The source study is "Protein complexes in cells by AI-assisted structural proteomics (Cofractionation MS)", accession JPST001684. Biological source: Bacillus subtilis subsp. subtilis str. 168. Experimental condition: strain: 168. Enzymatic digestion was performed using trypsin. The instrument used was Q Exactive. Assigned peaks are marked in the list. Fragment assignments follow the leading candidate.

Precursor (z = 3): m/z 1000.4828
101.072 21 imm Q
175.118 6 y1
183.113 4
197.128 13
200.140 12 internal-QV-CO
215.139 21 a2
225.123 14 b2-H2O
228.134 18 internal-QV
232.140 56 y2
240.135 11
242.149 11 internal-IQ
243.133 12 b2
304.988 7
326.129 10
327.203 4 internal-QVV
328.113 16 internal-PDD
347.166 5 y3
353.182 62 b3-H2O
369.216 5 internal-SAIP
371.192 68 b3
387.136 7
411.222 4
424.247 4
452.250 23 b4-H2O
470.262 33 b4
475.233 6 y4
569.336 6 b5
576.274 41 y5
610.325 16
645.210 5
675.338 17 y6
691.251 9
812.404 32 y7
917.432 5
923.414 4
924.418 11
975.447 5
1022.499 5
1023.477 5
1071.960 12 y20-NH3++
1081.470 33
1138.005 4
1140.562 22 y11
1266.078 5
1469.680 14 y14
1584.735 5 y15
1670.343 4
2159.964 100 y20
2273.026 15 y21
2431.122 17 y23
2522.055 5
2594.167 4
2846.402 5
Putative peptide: EIQVVSAIPDDFTDNSQGSAIHVTQDGR [firm]
Molecular formula: C126H199N37O48
Monoisotopic mass: 2998.4268 Da
Error: -0.1 ppm
Cleavages seen: 16 of 27
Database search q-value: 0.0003
Measured neutral mass: 2998.427 Da